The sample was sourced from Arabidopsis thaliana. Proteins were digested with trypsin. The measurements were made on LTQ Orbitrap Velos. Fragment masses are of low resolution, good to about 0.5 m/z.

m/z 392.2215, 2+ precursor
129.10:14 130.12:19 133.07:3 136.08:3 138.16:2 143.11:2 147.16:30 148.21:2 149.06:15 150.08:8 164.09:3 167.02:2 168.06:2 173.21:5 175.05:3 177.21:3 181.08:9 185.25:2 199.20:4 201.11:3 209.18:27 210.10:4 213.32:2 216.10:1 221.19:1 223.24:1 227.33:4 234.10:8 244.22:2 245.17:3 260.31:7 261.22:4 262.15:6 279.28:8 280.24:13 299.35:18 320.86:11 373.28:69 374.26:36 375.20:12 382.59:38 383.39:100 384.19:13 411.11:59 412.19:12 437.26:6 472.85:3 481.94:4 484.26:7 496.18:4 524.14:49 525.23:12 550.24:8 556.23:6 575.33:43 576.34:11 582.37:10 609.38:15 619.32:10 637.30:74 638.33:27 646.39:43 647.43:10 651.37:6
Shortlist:
1. HASDLIK (prob. 98%)
Precursor neutral mass: 782.428 Da
Peak identities:
129.10 14 y1-H2O
130.12 19 y1-NH3
133.07 3 none
136.08 3 none
138.16 2 none
143.11 2 none
147.16 30 y1
148.21 2 none
149.06 15 none
150.08 8 none
164.09 3 none
167.02 2 none
168.06 2 none
173.21 5 none
175.05 3 none
177.21 3 none
181.08 9 a2
185.25 2 none
199.20 4 none
201.11 3 none
209.18 27 b2
210.10 4 none
213.32 2 none
216.10 1 none
221.19 1 none
223.24 1 none
227.33 4 none
234.10 8 none
244.22 2 none
245.17 3 none
260.31 7 y2
261.22 4 none
262.15 6 none
279.28 8 none
280.24 13 none
299.35 18 none
320.86 11 none
373.28 69 y3
374.26 36 none
375.20 12 none
382.59 38 none
383.39 100 parent-H2O²⁺
384.19 13 none
411.11 59 b4
412.19 12 b4 iso1
437.26 6 none
472.85 3 none
481.94 4 none
484.26 7 none
496.18 4 none
524.14 49 b5
525.23 12 b5 iso1
550.24 8 none
556.23 6 none
575.33 43 y5
576.34 11 y5 iso1
582.37 10 none
609.38 15 none
619.32 10 b6-H2O
637.30 74 b6
638.33 27 b6 iso1
646.39 43 y6
647.43 10 y6 iso1
651.37 6 none